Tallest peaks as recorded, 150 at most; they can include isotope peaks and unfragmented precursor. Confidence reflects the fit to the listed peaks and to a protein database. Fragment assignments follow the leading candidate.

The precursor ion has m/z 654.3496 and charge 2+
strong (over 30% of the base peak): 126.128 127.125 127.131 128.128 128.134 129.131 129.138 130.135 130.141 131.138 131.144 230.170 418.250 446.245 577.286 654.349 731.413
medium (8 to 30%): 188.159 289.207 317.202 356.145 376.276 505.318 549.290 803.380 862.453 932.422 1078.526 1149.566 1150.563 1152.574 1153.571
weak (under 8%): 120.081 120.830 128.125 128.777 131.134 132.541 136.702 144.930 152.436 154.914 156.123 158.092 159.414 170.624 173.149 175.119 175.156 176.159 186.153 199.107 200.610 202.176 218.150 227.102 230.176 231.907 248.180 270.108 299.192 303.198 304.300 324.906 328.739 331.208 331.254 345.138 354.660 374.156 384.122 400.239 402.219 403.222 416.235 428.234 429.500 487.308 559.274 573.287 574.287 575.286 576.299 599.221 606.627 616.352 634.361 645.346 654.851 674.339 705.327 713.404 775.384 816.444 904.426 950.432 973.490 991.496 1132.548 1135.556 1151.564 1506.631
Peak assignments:
y(1) 376.276
y(2) 505.318
y(3) 634.361
y(4) 731.413
y(5) 862.453
y(6) 991.496
b(1) 317.202
b(2) 446.245
b(3) 577.286
b(4) 674.339
b(5) 803.380
b(6) 932.422
y(2)-H2O 487.308
y(3)-H2O 616.352
y(4)-H2O 713.404
y(6)-H2O 973.490
b(2)-H2O 428.234
b(3)-H2O 559.274
a(1) 289.207
a(2) 418.250
a(3) 549.290
a(5) 775.384
a(6) 904.426
prec-H2O 2+ 645.346
prec 2+ 654.349
int(PE-CO) 199.107
int(PE) 227.102
int(PEE) 356.145
intact tag 230.170
tag reporter 126.128
tag reporter 127.125
tag reporter 127.131
tag reporter 128.125
tag reporter 128.128
tag reporter 128.134
tag reporter 129.131
tag reporter 129.138
tag reporter 130.135
tag reporter 130.141
tag reporter 131.134
tag reporter 131.138
tag reporter 131.144
prec 2+ isotope 654.851
Candidates, best first:
1. (tmt)-SEMPEEK(tmt) (99%)
Theoretical neutral mass: 1306.6844 Da; Precursor error: +0.2 ppm; Intensity explained: 86%; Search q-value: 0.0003; Precursor neutral mass: 1306.685 Da

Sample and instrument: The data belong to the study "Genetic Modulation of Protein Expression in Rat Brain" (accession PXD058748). Taxonomy: Rattus norvegicus. The sample: material: whole brain. Proteolysis: trypsin. MS instrument: Orbitrap Fusion | fragmentation: HCD.